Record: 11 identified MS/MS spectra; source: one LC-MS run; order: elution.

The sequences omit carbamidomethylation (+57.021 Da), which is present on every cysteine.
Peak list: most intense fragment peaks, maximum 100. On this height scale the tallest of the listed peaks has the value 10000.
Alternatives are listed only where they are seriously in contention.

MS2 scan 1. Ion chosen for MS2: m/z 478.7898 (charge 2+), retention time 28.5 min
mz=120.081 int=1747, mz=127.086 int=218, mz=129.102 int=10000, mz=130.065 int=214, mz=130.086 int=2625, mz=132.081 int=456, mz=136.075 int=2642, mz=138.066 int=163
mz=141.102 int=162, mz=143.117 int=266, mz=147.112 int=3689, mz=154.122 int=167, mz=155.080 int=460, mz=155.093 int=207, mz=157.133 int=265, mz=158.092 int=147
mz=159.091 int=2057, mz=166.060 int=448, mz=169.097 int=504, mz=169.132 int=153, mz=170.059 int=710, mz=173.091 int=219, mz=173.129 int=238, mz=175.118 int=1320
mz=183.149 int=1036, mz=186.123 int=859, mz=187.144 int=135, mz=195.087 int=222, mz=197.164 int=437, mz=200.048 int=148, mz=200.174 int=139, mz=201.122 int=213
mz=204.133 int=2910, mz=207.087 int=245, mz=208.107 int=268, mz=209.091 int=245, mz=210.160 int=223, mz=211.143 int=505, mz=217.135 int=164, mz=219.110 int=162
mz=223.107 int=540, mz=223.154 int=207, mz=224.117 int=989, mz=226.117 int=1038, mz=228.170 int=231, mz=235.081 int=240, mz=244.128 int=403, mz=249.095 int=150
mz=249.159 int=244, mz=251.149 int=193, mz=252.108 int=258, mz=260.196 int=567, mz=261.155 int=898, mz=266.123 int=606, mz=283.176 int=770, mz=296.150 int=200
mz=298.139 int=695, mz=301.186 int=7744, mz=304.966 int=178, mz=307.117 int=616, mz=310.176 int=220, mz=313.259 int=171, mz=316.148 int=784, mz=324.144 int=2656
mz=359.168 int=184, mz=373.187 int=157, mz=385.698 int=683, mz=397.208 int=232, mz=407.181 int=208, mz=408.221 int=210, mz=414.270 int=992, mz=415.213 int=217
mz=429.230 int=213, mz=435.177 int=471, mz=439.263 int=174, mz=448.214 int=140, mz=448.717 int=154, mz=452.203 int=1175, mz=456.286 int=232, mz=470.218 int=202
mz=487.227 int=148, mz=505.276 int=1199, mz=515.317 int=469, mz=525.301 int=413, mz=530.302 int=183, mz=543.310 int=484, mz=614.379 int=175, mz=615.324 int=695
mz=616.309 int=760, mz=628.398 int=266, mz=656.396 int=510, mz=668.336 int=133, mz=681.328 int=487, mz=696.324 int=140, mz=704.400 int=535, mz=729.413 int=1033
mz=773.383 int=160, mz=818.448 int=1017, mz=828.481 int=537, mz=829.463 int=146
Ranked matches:
#1 KVDSILPGK - confident, 99%
Backbone bonds with an ion: 7 of 8
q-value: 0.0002
Protein: FAD-dependent oxidoreductase domain-containing protein 1 (Foxred1, Q3TQB2)
Position in protein: 40-48
Residues whose order the peaks leave open: S4-I5
Assignments: 129.10 = y1-H2O, 301.19 = y3, 147.11 = y1, 204.13 = y2, 130.09 = y1-NH3, 729.41 = y7, 414.27 = y4, 186.12 = y2-H2O, 316.15 = int DSI, 283.18 = y3-H2O, 298.14 = int DSI-H2O, 828.48 = y8, 656.40 = b6, 211.14 = b2-NH3, 543.31 = b5, 515.32 = a5, 525.30 = b5-H2O, 628.40 = a6, 228.17 = b2, 210.16 = b2-H2O, 429.23 = int DSIL, 614.38 = y6, 200.17 = a2
Likely co-fragmented peptide: WHQPFNK, charge 2, m/z 478.74; its peaks: 261.16 = y2, 324.14 = b2, 408.22 = y3, 452.20 = b3, 505.28 = y4, 696.32 = b5

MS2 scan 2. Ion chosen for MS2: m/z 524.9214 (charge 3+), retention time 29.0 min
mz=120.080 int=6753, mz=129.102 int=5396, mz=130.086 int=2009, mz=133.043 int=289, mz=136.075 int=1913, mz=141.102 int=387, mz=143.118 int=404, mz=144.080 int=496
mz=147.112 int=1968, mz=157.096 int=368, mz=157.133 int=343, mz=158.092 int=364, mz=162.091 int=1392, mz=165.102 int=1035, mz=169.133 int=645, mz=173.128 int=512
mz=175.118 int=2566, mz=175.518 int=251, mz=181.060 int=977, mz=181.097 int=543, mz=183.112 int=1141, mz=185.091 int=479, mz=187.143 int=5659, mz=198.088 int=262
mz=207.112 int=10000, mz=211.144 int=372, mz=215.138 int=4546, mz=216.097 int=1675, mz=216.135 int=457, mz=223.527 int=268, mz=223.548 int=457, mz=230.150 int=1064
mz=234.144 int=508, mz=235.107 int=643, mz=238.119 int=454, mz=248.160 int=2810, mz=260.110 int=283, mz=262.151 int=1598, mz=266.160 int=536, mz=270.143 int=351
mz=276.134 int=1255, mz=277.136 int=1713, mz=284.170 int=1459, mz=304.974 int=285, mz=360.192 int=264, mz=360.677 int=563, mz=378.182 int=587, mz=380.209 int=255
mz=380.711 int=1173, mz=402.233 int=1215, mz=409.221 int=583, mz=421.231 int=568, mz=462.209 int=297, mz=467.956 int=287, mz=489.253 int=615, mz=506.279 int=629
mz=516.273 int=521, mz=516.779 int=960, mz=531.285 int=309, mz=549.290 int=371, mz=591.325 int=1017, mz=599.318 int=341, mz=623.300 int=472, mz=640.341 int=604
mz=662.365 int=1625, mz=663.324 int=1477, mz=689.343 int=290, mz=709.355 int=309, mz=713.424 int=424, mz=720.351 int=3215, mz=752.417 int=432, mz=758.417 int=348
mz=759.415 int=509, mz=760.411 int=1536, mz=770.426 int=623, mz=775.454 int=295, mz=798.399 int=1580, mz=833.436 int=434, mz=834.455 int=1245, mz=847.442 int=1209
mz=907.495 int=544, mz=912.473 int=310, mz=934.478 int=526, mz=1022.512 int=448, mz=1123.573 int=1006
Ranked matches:
#1 SFSQTSCLIQHHK - confident, 99%
Backbone bonds with an ion: 9 of 12
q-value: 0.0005
Protein: Zinc finger protein 655 (Znf655, Q9CZP3)
Position in protein: 447-459
Residues whose order the peaks leave open: S1-F2, S3-Q4, S6-C7
Assignments: 207.11 = a2, 120.08 = imm(F), 129.10 = y1-H2O, 130.09 = y1-NH3, 147.11 = y1, 662.37 = y5, 284.17 = y2, 1123.57 = y9, 235.11 = b2, 421.23 = y3, 266.16 = y2-H2O, 1022.51 = y8, 549.29 = y4, 758.42 = y6-NH3, 775.45 = y6, 133.04 = imm(C(cam))

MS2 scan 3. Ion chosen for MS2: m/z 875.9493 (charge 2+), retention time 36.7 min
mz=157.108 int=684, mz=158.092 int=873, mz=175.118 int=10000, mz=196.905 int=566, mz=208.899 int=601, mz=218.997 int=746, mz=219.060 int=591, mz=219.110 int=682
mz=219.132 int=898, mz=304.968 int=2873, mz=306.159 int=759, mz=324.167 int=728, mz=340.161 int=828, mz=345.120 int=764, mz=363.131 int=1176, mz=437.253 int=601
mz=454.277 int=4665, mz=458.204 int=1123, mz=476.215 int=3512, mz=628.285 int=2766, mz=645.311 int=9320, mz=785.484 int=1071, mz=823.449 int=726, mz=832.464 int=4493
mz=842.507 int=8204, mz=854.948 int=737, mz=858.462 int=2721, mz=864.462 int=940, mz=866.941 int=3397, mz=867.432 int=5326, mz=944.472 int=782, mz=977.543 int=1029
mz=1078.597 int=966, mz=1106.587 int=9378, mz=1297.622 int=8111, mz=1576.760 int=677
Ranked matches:
#1 LPSRPGAQGIEPQNMR - probable, 90%
Backbone bonds with an ion: 7 of 15
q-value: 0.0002
Protein: Transcriptional repressor p66-beta (Gatad2b, Q8VHR5)
Position in protein: 226-241
Residues whose order the peaks leave open: L1-R4, P5-Q8, P12-N14
Assignments: 175.12 = y1, 1106.59 = b11, 645.31 = y5, 1297.62 = y12, 867.43 = prec-NH3^2+, 454.28 = b4, 866.94 = prec-H2O^2+, 628.29 = y5-NH3, 977.54 = b10, 1078.60 = a11, 864.46 = b9, 158.09 = y1-NH3, 340.16 = int PQN, 944.47 = y8, 306.16 = y2, 157.11 = y1-H2O, 1576.76 = b15, 437.25 = b4-NH3

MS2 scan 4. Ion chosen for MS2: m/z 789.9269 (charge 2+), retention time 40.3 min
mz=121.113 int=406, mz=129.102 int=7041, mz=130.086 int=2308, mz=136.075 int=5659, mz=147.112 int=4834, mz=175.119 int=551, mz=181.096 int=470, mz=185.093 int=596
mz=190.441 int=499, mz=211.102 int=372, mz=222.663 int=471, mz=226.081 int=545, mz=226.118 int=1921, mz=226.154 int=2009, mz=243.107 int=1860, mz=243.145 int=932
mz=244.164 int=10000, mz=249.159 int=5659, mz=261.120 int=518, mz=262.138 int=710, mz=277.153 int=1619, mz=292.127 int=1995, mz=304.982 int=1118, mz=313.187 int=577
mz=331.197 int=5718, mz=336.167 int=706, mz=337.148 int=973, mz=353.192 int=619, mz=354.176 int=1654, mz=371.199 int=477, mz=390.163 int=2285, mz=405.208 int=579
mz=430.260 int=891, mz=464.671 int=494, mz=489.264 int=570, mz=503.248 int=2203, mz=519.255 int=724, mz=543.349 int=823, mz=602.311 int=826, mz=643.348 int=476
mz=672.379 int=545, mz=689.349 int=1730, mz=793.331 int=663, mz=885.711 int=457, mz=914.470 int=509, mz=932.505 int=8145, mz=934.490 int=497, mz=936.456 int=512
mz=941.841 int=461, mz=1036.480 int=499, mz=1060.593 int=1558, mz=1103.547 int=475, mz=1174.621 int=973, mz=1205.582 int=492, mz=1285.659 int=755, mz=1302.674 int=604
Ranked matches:
#1 LYQNKPYEIVSPK - confident, 99%
Backbone bonds with an ion: 10 of 12
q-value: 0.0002
Protein: Zinc finger protein 318 (Znf318, Q99PP2)
Position in protein: 1707-1719
Residues whose order the peaks leave open: L1-Y2, P6-Y7
Assignments: 244.16 = y2, 932.51 = y8, 129.10 = y1-H2O, 331.20 = y3, 136.08 = imm(Y), 249.16 = a2, 147.11 = y1, 130.09 = y1-NH3, 390.16 = int PYE, 503.25 = int PYEI, 226.15 = y2-H2O, 292.13 = int YQ, 243.11 = int QN, 689.35 = int PYEIVS, 277.15 = b2, 1060.59 = y9, 1174.62 = y10, 243.15 = int NK, 430.26 = y4, 602.31 = int PYEIV, 543.35 = y5, 1285.66 = y11-NH3, 519.26 = b4, 1302.67 = y11, 185.09 = int SP, 405.21 = b3, 313.19 = y3-H2O, 672.38 = y6, 261.12 = int PY, 371.20 = int QNK, 643.35 = y11-NH3^2+

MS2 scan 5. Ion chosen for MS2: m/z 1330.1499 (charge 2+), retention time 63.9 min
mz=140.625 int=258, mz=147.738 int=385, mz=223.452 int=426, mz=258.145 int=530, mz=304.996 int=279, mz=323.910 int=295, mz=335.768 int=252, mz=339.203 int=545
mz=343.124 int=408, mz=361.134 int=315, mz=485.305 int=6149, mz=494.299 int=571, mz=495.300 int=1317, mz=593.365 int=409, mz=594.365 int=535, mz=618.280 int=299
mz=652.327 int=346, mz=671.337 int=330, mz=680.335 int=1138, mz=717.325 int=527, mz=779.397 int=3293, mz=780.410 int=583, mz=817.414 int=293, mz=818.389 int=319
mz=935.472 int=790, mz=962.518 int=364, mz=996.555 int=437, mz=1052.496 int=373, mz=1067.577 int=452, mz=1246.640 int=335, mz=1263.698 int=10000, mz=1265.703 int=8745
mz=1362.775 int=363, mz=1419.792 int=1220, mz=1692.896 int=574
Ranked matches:
#1 DSASPSTSSFCLGVPVATSSHVPIQK - probable, 90%
Backbone bonds with an ion: 8 of 25
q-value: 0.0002
Protein: Cullin-4B (Cul4b, A2A432)
Position in protein: 146-171
Residues whose order the peaks leave open: D1-S4, P5-F10, C11-L12, P15-V16, T18-V22, P23-K26
Assignments: 1263.70 = y12, 485.31 = y4, 1419.79 = y14, 1692.90 = y16, 339.20 = int PIQ, 258.15 = y2-NH3, 1067.58 = y10, 996.56 = y9, 343.12 = b4-H2O, 1362.78 = y13, 361.13 = b4

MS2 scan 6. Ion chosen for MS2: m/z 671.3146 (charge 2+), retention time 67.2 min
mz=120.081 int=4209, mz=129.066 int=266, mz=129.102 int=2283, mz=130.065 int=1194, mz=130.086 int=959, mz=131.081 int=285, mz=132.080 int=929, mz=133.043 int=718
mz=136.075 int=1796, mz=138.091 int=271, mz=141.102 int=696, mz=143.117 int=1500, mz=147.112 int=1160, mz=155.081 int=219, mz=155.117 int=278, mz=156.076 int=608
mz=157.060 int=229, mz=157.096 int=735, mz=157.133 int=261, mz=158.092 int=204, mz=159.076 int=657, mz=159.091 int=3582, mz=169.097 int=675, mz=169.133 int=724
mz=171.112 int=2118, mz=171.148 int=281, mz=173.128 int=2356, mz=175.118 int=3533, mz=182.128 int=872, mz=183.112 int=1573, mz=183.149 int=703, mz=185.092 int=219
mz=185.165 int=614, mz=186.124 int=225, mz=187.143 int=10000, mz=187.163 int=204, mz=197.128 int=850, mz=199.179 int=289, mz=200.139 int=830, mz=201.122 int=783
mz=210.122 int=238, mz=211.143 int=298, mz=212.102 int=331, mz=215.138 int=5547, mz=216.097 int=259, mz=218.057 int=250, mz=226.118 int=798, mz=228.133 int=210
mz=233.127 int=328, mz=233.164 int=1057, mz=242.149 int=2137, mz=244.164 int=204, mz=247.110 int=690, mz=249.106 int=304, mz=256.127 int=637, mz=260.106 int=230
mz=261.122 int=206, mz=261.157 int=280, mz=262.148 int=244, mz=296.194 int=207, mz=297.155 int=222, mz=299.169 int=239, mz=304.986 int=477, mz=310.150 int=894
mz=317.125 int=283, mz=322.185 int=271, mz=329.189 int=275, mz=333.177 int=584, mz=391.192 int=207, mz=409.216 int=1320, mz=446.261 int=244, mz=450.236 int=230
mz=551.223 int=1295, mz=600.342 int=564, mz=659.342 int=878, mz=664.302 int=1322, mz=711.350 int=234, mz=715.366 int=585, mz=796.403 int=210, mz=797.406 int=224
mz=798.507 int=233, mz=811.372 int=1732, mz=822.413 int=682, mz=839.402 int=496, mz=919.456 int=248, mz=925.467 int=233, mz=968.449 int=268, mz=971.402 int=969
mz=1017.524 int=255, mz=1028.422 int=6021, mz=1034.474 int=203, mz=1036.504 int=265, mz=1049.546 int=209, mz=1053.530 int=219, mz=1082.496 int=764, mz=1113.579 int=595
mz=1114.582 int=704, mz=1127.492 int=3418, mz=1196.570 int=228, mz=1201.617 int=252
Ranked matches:
#1 TLVGCFLCTDR - confident, 99%
Backbone bonds with an ion: 8 of 10
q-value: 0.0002
Protein: N-alpha-acetyltransferase 38, NatC auxiliary subunit (Naa38, Q9D2U5)
Position in protein: 62-72
Residues whose order the peaks leave open: T1-L2, T9-D10
Assignments: 187.14 = a2, 1028.42 = y8, 215.14 = b2, 120.08 = imm(F), 175.12 = y1, 1127.49 = y9, 129.10 = int VG-CO, 811.37 = y6, 664.30 = y5, 551.22 = y4, 233.16 = int FL-CO, 971.40 = y7, 197.13 = b2-H2O, 157.10 = int VG, 133.04 = imm(C(cam)), 317.13 = int VGC, 261.16 = int FL, 218.06 = int GC, 296.19 = b3-H2O, 391.19 = y3, 158.09 = y1-NH3, 1034.47 = b9-H2O

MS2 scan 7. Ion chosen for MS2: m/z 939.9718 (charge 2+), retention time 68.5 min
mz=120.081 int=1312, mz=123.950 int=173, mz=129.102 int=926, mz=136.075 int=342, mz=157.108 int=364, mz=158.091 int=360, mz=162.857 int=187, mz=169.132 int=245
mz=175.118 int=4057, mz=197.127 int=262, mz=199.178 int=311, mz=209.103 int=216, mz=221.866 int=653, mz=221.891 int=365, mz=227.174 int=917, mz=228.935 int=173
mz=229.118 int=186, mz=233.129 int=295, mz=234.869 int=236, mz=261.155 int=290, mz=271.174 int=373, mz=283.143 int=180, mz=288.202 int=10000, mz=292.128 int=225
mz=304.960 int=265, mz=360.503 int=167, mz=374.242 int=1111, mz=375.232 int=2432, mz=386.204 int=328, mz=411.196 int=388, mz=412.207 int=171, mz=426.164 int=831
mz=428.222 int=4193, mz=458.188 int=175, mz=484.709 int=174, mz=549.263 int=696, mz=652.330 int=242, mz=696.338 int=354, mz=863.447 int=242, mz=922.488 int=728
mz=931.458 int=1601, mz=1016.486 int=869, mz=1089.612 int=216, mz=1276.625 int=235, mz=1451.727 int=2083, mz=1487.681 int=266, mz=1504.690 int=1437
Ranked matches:
#1 RVGDGAGGAFQPYLDSLR - probable, 90%
Backbone bonds with an ion: 5 of 17
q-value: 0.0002
Protein: Signal recognition particle receptor subunit beta (Srprb, P47758)
Position in protein: 8-25
Residues whose order the peaks leave open: R1-D4, G5-Q11, P12-D15
Assignments: 288.20 = y2, 428.22 = b4, 175.12 = y1, 375.23 = y3, 1451.73 = y14, 931.46 = prec-NH3^2+, 1504.69 = b15, 120.08 = imm(F), 1016.49 = b11, 411.20 = b4-NH3, 271.17 = y2-NH3, 157.11 = y1-H2O, 158.09 = y1-NH3, 136.08 = imm(Y), 1487.68 = b15-NH3, 863.45 = y7, 229.12 = int LD

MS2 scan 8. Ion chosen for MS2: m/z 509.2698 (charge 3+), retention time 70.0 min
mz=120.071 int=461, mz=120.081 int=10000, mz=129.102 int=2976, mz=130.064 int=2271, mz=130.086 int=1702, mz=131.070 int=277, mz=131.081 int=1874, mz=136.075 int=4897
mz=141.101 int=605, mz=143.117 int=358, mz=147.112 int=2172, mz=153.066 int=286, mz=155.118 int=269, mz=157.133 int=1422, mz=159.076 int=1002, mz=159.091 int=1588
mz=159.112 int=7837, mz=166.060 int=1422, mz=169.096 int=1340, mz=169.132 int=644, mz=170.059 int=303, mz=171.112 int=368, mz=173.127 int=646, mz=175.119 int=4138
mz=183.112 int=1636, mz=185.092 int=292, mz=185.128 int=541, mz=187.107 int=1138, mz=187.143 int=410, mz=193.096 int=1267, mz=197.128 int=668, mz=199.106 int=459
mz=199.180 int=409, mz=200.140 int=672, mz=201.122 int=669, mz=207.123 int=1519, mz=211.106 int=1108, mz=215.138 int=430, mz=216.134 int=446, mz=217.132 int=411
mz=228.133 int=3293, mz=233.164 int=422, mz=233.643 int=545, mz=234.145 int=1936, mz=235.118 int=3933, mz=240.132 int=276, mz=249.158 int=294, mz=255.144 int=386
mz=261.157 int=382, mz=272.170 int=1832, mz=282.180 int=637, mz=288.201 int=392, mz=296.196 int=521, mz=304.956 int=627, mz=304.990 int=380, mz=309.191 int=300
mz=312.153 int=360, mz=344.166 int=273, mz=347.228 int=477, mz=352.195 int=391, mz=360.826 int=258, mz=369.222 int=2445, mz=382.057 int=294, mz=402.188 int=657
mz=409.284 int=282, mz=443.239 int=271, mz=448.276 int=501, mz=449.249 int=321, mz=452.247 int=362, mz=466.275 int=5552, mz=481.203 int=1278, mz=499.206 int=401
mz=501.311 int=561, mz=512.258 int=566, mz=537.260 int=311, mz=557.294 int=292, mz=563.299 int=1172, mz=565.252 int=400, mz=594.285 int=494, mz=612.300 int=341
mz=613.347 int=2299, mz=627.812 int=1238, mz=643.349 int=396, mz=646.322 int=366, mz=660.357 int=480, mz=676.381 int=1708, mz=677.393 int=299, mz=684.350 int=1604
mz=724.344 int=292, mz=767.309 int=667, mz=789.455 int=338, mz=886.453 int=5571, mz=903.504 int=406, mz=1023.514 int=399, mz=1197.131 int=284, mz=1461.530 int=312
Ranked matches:
#1 EGGSPALSTLFPPPR - confident, 99%
Backbone bonds with an ion: 7 of 14
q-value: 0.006
Protein: Solute carrier family 12 member 9 (Slc12a9, Q99MR3)
Position in protein: 656-670
Residues whose order the peaks leave open: E1-A6, S8-L10
Assignments: 120.08 = imm(F), 466.28 = y4, 175.12 = y1, 369.22 = y3, 613.35 = y5, 272.17 = y2, 481.20 = b6-H2O, 159.08 = a2, 282.18 = int PAL, 233.64 = y4^2+, 594.29 = b7-H2O, 499.21 = b6, 352.20 = y3-NH3, 255.14 = y2-NH3, 612.30 = b7, 449.25 = y4-NH3

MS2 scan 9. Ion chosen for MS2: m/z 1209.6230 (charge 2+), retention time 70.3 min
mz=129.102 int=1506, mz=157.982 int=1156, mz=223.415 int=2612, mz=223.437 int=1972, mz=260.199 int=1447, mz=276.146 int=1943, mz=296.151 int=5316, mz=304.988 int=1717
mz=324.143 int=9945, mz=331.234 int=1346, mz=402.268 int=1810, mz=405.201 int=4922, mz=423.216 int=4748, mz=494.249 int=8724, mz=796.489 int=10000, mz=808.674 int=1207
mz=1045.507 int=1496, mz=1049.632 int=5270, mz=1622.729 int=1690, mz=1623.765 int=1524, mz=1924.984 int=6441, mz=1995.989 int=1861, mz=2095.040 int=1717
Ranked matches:
#1 HWVAPGGPYSSETPGVPSPIAALK - probable, 90%
Backbone bonds with an ion: 8 of 23
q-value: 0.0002
Protein: Interferon regulatory factor 2-binding protein 1 (Irf2bp1, Q8R3Y8)
Position in protein: 404-427
Residues whose order the peaks leave open: H1-W2, P5-T13, P14-V16, P17-I20, L23-K24
Assignments: 796.49 = y8, 324.14 = b2, 494.25 = b4, 1924.98 = y20, 296.15 = a2, 1049.63 = y11, 405.20 = b3-H2O, 423.22 = b3, 402.27 = y4, 1622.73 = b16, 129.10 = y1-H2O, 260.20 = y2, 331.23 = y3

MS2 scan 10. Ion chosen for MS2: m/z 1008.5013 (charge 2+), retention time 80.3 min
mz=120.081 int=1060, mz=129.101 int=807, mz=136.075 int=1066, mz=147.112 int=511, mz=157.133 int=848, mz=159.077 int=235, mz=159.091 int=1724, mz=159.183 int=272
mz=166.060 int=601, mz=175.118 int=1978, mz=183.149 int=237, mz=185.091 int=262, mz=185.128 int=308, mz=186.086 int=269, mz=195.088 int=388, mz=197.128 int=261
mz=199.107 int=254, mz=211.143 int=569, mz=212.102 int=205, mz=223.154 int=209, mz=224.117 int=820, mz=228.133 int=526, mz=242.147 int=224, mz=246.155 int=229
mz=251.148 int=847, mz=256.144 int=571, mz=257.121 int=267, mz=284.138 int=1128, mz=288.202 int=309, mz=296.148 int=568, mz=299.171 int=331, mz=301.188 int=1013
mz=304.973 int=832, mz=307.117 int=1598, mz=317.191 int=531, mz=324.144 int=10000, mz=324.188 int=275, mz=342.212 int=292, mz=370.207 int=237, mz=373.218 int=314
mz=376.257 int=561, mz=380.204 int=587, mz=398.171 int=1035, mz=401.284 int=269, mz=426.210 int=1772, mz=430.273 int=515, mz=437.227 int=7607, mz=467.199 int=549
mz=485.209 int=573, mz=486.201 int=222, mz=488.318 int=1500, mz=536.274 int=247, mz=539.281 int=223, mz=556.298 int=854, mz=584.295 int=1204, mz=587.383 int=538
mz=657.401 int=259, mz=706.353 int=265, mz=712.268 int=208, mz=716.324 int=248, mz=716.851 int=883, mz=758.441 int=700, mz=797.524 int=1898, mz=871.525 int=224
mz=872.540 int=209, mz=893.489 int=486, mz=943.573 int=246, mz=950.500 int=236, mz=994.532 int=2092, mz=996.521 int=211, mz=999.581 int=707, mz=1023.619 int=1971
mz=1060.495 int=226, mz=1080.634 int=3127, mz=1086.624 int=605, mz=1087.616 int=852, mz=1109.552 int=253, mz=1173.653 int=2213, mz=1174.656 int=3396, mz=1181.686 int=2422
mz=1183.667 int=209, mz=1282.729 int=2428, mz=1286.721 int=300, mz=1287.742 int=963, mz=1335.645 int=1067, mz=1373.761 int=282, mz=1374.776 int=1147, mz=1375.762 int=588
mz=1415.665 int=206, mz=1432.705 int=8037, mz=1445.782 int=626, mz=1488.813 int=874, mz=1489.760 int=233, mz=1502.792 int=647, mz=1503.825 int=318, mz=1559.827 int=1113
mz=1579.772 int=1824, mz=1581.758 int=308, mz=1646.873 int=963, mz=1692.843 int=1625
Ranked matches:
#1 WHLFPPEDTPFLYPTR - confident, 99%
Backbone bonds with an ion: 10 of 15
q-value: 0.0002
Protein: HSPB1-associated protein 1 (Hspbap1, Q8BK58)
Position in protein: 193-208
Residues whose order the peaks leave open: W1-H2, P6-E7, P10-L12, P14-T15
Assignments: 324.14 = b2, 1432.71 = y12, 437.23 = b3, 994.53 = y8, 175.12 = y1, 1579.77 = y13, 159.09 = imm(W), 1692.84 = y14, 584.30 = b4, 1335.65 = y11, 136.08 = imm(Y), 120.08 = imm(F), 716.85 = y12^2+, 556.30 = a4, 251.15 = int HL, 296.15 = a2, 893.49 = y7, 373.22 = y3, 199.11 = int TP, 1109.55 = y9, 536.27 = y4, 223.15 = int HL-CO, 1415.67 = y12-NH3

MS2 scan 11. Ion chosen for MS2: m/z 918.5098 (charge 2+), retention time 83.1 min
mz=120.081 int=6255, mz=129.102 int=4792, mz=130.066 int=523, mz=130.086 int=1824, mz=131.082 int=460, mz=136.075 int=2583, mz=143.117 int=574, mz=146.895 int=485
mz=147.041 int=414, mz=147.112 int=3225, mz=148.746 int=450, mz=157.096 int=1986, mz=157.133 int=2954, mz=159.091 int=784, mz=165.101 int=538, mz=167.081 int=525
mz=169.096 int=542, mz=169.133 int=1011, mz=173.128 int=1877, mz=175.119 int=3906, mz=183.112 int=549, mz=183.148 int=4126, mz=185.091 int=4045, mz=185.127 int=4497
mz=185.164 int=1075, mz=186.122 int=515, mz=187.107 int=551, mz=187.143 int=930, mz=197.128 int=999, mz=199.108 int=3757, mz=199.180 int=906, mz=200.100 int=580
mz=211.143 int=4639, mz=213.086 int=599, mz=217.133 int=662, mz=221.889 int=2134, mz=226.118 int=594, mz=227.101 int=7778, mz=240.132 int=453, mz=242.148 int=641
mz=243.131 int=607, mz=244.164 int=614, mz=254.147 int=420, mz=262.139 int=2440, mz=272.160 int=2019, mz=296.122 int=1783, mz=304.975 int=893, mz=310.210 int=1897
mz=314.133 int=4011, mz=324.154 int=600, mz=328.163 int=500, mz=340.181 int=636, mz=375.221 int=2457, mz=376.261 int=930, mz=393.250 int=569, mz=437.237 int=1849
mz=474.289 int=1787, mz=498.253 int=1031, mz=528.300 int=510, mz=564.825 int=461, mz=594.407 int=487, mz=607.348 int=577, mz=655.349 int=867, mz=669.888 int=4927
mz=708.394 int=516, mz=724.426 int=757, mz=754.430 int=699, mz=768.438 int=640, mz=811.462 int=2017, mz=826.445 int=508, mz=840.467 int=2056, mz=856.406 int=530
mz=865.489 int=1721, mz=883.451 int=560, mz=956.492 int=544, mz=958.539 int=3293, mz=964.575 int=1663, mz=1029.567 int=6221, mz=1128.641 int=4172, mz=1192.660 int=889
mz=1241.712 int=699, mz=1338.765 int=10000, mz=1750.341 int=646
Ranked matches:
#1 LASPEPLVAFSHLVLDK - confident, 99%
Backbone bonds with an ion: 13 of 16
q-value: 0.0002
Residues whose order the peaks leave open: L1-A2, P4-E5, H12-L13
Assignments: 1338.77 = y12, 227.10 = int PE, 120.08 = imm(F), 1029.57 = y9, 669.89 = y12^2+, 129.10 = y1-H2O, 211.14 = int PL, 185.13 = b2, 1128.64 = y10, 183.15 = int PL-CO, 185.09 = int SP, 314.13 = int SPE, 199.11 = int PE-CO, 958.54 = y8, 147.11 = y1, 157.13 = a2, 375.22 = y3, 262.14 = y2, 272.16 = b3, 811.46 = y7, 157.10 = int SP-CO, 310.21 = int PLV, 437.24 = int PEPL, 130.09 = y1-NH3, 474.29 = y4, 296.12 = int SPE-H2O, 498.25 = b5, 724.43 = y6, 1241.71 = y11, 244.16 = a3, 324.15 = int PEP, 167.08 = int SP-H2O, 708.39 = b7, 826.45 = y15^2+, 564.83 = y10^2+, 254.15 = b3-H2O

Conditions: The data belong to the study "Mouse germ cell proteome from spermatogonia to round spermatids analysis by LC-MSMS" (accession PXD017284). The sample was taken from Mus musculus. Recorded for this sample: material: male germ cells; fraction: fraction 4. Cleavage enzyme: trypsin. Fragmentation by HCD; spectra measured on Q Exactive HF.